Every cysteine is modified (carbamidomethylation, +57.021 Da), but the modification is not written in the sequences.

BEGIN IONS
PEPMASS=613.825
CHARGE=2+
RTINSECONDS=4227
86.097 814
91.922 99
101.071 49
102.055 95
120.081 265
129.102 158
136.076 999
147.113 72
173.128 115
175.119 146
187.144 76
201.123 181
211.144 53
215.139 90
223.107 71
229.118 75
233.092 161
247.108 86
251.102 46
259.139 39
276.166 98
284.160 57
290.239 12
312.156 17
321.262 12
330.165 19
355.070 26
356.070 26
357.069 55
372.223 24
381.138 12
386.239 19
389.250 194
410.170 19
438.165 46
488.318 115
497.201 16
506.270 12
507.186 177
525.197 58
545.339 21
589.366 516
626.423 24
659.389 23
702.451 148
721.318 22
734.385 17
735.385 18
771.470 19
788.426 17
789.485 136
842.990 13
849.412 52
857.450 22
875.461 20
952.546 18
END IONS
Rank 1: (-17.03)-QYYSLTVLTR, 0.99
Formula: C57H87N13O17 | Calculated monoisotopic mass: 1225.6343 Da | Matched intensity: 78% | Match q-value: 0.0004 | Precursor neutral mass: 1225.635 Da | Residues whose order the peaks leave open: Q1-Y2
Identified fragments:
L/I immonium	86.097
Q immonium	101.071
Y immonium	136.076
internal SL-CO	173.128
y1	175.119
internal LT-CO	187.144
internal SL	201.123
internal LT	215.139
internal YS-CO	223.107
internal YS-H2O	233.092
a2	247.108
internal YS	251.102
y2-NH3	259.139
y2	276.166
y3-NH3	372.223
y7-H2O++	386.239
y3	389.250
a3	410.170
b3	438.165
y4	488.318
a4	497.201
b4-H2O	507.186
b4	525.197
y5	589.366
y6	702.451
b6-H2O	721.318
y7-H2O	771.470
y7	789.485
y8	952.546

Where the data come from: Proteins were proteolysed with trypsin. Instrument | Q Exactive HF.